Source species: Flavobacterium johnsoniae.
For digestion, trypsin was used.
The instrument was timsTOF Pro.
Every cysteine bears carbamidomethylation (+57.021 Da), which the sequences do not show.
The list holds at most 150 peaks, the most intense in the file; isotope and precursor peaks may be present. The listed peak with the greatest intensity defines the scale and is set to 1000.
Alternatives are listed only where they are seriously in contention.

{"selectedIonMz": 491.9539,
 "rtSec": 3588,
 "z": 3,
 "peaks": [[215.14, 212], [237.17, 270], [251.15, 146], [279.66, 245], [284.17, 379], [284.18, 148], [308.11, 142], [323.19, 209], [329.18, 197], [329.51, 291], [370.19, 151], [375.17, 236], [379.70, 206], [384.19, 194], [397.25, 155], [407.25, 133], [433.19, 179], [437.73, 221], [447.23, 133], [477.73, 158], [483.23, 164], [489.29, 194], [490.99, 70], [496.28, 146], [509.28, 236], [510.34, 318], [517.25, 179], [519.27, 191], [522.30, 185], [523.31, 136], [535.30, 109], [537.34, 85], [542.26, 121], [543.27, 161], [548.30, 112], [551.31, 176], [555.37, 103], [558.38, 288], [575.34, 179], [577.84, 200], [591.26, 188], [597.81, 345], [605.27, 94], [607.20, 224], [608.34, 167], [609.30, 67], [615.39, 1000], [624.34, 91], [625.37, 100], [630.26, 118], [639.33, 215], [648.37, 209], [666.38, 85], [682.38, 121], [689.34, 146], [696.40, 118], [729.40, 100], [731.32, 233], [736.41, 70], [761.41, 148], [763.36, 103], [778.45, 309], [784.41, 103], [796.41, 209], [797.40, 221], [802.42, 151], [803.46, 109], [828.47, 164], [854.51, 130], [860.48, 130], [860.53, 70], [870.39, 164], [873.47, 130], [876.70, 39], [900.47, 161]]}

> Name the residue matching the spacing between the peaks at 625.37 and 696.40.
The match is alanine (A): gap 71.03, residue mass 71.04.

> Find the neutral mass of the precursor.
1472.840 Da, which is the difference m/z − 1.00728 multiplied by 3.

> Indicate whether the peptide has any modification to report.
Modifications to report: none.

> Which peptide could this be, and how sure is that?
KYIPLYADILHK [0.99]

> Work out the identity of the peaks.
y2 at 284.17, y3 at 397.25, y4 at 510.34, y9^2 at 535.30, y5-NH3 at 608.34, b5 at 615.39, y5 at 625.37, y6 at 696.40, b6-NH3 at 761.41, b6 at 778.45

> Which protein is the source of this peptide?
Putative membrane protein (SAMN05444388_11040, A0A1M5SLS7), residues 120 to 131.

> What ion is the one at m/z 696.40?
The peak at m/z 696.40 belongs to y6, i.e. the last 6 residues (ADILHK), charge 1+.

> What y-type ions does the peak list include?
y2, y3, y4, y5, y6 and y9.